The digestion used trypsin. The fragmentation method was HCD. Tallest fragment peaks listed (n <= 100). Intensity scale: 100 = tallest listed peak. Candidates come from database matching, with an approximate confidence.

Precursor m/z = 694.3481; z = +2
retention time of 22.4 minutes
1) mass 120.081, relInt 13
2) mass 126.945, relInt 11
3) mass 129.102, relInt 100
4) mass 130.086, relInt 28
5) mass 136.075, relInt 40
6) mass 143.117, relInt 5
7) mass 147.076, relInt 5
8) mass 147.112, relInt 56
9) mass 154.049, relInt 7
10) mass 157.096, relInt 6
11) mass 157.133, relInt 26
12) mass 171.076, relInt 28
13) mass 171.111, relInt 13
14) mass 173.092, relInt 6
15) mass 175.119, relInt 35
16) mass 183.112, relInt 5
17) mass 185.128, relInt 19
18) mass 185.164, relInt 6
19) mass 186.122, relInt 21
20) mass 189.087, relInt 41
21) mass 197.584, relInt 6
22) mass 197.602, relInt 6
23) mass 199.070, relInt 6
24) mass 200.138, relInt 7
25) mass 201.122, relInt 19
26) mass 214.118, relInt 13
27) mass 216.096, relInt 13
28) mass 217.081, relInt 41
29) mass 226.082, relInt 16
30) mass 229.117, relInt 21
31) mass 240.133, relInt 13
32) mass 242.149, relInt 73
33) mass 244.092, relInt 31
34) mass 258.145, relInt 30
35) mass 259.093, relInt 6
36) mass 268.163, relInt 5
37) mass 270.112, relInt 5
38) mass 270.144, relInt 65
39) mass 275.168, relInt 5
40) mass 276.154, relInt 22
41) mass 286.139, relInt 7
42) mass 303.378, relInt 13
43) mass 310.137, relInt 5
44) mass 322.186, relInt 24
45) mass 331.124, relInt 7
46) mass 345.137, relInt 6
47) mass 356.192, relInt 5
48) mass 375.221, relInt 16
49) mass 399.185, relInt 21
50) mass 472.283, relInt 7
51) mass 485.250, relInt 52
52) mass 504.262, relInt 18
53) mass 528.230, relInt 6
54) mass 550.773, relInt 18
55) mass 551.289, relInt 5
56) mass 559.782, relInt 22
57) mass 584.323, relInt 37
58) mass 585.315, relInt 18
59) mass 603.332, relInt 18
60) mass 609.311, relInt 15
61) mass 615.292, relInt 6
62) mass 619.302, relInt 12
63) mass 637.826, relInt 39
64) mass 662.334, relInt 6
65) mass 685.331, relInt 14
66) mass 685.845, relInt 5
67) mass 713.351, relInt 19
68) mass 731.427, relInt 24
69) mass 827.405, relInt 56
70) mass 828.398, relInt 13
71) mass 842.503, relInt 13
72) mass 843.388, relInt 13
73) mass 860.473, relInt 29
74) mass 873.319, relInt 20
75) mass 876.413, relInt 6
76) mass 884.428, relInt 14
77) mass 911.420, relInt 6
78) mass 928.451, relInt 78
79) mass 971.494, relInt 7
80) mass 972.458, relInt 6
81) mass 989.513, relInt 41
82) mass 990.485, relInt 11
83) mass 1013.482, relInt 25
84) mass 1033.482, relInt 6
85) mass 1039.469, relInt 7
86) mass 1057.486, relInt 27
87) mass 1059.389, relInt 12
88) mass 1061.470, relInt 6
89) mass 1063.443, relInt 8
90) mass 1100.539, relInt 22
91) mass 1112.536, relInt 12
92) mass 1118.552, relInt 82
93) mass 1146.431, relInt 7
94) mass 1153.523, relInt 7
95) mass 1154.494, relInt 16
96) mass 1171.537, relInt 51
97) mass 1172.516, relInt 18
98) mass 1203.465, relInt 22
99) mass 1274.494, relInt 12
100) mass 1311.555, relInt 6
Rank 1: [Acetyl]-AGVEEEKVEVEK
Probability: 0.99
Close rivals: n/a
Mods: acetylation on the N-terminus; Molecular formula: C59H98N14O24; Monoisotopic mass: 1386.6878 Da; Error: -4.5 ppm; Explained intensity: 44%; Cleavages seen: 11 of 11; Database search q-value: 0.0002
Ion assignments:
129.102 → y(1)-H2O
130.086 → y(1)-NH3
147.112 → y(1)
171.076 → b(2)
242.149 → a(3)
258.145 → y(2)-H2O
270.144 → b(3)
276.154 → y(2)
286.139 → internal GVE
375.221 → y(3)
399.185 → b(4)
504.262 → y(4)
528.230 → b(5)
550.773 → y(9)-H2O^2
559.782 → y(9)^2
585.315 → y(5)-H2O
603.332 → y(5)
609.311 → y(10)^2
637.826 → y(11)^2
685.845 → prec-NH3^2
731.427 → y(6)
860.473 → y(7)
884.428 → b(8)
971.494 → y(8)-H2O
989.513 → y(8)
1013.482 → b(9)
1100.539 → y(9)-H2O
1112.536 → b(10)
1118.552 → y(9)